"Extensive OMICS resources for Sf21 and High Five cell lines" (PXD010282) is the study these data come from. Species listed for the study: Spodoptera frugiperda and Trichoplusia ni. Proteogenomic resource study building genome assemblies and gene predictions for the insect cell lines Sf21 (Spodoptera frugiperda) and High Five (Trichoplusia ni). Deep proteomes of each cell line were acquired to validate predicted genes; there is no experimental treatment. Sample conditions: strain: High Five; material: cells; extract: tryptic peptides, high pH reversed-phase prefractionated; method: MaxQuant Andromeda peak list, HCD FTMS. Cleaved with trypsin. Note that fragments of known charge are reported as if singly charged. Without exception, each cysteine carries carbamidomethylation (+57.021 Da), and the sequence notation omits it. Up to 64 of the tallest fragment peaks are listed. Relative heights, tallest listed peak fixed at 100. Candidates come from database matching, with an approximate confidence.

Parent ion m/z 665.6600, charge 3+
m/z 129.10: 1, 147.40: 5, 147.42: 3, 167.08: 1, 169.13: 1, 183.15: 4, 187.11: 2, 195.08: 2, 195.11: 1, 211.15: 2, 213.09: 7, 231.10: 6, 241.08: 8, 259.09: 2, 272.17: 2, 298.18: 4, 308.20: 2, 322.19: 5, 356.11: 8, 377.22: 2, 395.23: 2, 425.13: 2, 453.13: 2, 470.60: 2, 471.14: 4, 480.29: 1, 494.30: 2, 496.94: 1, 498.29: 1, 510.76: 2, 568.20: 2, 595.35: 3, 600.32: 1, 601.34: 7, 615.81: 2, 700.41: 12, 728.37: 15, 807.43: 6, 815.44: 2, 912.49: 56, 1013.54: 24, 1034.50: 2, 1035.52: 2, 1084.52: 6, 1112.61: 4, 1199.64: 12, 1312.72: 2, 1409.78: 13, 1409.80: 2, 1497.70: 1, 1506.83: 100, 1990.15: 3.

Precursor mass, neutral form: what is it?
1993.958 Da [(m/z − 1.00728) × 3].

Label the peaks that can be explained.
1506.83 y14; 912.49 y8; 1013.54 y9; 1409.78 y13; 700.41 y6; 1199.64 y11; 241.08 b2-H2O; 356.11 b3-H2O; 601.34 y5; 213.09 DP internal; 231.10 a2; 471.14 b4-H2O; 298.18 PLS internal; 1112.61 y10; 183.15 PL-CO internal; 595.35 PPLSVT internal; 568.20 b5-H2O; 308.20 PPL internal; 494.30 PPLSV internal; 815.44 y7; 1312.72 y12; 272.17 y2; 211.15 PL internal; 187.11 SV internal; 259.09 b2; 395.23 PPLS internal; 195.11 PP internal; 600.32 y11++

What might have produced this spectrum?
EEDDPPLSVTPDVSNKPR
Posterior probability: 99%

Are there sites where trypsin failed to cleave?
No missed cleavages.